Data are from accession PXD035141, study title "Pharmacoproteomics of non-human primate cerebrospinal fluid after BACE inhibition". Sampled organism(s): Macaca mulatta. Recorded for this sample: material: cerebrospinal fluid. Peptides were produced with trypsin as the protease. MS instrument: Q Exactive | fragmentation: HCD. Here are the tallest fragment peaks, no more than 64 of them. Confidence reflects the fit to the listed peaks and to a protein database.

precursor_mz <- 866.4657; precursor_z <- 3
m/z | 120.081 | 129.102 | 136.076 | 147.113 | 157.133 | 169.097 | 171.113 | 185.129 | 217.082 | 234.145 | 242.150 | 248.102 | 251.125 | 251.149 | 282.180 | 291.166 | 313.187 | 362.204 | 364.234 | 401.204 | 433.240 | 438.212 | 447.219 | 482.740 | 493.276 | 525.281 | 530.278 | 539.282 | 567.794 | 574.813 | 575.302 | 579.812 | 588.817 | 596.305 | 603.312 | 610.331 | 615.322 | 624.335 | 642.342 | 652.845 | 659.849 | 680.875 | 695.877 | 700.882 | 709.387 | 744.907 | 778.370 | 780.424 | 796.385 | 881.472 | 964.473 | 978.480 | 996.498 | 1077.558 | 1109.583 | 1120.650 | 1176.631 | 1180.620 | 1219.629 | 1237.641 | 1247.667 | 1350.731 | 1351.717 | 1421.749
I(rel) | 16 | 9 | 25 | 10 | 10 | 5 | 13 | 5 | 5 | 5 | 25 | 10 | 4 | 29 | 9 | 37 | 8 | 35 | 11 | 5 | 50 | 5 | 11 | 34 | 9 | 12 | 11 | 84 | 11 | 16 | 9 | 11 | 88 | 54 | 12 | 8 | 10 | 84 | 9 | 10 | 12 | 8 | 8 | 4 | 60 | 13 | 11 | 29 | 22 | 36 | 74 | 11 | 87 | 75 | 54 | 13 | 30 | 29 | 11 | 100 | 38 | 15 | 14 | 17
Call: LHLETDSPALVALGALDTALYAAGSK (confident, 99%)
Mods: none
Chemical formula: C116H189N29O38
Theoretical neutral mass: 2596.3748 Da
Precursor mass error: +0.2 ppm
Explained intensity: 88%
Bonds covered: 22 of 25
Precursor neutral mass: 2596.375 Da
Order not shown by the fragments: L1-H2, T5-S7
Ions assigned: y1-H2O 129.102 | immonium Y 136.076 | y1 147.113 | internal AL-CO 157.133 | internal PA 169.097 | internal VA 171.113 | internal AL 185.129 | internal TD 217.082 | y2 234.145 | internal ALG 242.150 | b2 251.149 | internal PAL 282.180 | y3 291.166 | internal ALGA 313.187 | y4 362.204 | b3 364.234 | internal ALDT 401.204 | y5 433.240 | b8-H2O(2+) 438.212 | b8(2+) 447.219 | b9(2+) 482.740 | b4 493.276 | b10-H2O(2+) 530.278 | b10(2+) 539.282 | b11-H2O(2+) 579.812 | b11(2+) 588.817 | y6 596.305 | b12(2+) 624.335 | b13(2+) 680.875 | y7 709.387 | b15(2+) 744.907 | b7-H2O 778.370 | y8 780.424 | b7 796.385 | y9 881.472 | b9 964.473 | y10-H2O 978.480 | y10 996.498 | b10 1077.558 | y11 1109.583 | b11 1176.631 | y12 1180.620 | y13-H2O 1219.629 | y13 1237.641 | b12 1247.667 | y14 1350.731